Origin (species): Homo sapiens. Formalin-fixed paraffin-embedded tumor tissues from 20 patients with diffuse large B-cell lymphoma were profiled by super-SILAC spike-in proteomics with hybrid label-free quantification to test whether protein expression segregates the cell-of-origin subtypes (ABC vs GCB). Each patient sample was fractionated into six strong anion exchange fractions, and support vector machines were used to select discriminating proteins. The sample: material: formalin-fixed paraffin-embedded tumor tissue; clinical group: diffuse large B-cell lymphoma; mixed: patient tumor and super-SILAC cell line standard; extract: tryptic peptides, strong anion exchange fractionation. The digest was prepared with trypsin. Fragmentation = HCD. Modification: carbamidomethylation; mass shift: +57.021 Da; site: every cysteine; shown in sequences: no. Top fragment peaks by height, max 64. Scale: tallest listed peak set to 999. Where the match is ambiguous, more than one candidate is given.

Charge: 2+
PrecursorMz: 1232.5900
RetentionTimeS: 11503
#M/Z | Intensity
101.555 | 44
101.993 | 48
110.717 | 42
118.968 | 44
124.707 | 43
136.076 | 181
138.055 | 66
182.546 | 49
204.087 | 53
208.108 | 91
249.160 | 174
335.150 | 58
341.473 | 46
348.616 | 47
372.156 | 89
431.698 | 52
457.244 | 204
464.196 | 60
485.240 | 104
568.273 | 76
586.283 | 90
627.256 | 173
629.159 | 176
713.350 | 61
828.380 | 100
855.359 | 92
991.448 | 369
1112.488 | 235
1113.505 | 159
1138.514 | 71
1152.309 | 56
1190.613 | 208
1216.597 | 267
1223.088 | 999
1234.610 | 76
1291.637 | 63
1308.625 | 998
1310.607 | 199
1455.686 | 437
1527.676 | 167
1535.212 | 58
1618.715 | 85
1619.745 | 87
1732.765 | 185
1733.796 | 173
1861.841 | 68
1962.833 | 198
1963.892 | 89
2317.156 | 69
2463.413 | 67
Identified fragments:
* 136.076 = Imm-Y
* 208.108 = b2-H2O
* 335.150 = y2
* 372.156 = b3-NH3
* 464.196 = y3
* 485.240 = b4-NH3
* 586.283 = b5-NH3
* 627.256 = y4
* 713.350 = b6-H2O
* 828.380 = b7-H2O
* 855.359 = y6
* 991.448 = b8-H2O
* 1112.488 = y9
* 1138.514 = b9-H2O
* 1308.625 = y11
* 1455.686 = y12
* 1733.796 = y14
* 1861.841 = y15
Proposed peptide: QPYITQN[+0.9840]YFPVGTVVEYECR
Confidence: toss-up
Not ruled out: QPYITQNYFPVGTVVEYECR at M+1 (long shot)
From protein: Complement decay-accelerating factor (CD55, P08174); Precursor neutral mass: 2463.165 Da